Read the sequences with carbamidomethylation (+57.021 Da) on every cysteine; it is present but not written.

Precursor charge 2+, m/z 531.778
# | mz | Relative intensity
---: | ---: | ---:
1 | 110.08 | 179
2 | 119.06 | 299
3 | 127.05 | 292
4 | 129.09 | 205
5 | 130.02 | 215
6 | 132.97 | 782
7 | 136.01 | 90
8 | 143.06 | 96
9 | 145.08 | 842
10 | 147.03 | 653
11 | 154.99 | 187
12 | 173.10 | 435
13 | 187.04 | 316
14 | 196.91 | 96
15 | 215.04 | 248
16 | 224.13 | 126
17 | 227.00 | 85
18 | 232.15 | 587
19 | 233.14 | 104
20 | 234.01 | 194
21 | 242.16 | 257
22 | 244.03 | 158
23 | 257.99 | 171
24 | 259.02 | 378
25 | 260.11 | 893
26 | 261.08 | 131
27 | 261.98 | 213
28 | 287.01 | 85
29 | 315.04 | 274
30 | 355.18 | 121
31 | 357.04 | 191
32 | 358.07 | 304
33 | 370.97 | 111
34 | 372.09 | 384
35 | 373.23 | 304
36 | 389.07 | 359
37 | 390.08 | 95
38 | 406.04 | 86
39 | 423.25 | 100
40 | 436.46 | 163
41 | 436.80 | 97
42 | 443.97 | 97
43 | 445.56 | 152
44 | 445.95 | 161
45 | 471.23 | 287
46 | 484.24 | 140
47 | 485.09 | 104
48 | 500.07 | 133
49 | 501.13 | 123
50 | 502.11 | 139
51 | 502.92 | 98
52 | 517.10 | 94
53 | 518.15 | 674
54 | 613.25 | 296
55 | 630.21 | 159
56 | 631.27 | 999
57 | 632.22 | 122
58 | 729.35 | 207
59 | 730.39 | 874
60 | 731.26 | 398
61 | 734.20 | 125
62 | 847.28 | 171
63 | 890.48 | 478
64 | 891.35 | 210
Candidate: ATCVEQ[Deamidated]ILK
Confidence: 0.98
Mods: deamidation on Q6; Formula: C45H79N11O16S; Matched intensity: 42%; Residues whose order the peaks leave open: A1-T2, E5-I7
Annotated peaks: y1-H2O (129.09), y1-NH3 (130.02), a2 (145.08), y1 (147.03), b2-H2O (154.99), b2 (173.10), y2-H2O (242.16), y2 (260.11), b3-H2O (315.04), y3-H2O (355.18), y5 (631.27), y5 isotope (632.22), y6 (730.39), y6 isotope (731.26), y7 (890.48), y7 isotope (891.35)

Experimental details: Peptides were generated by digestion with trypsin. Precursor fragmentation: HCD. The fragment scans are low resolution (about ±0.5 m/z).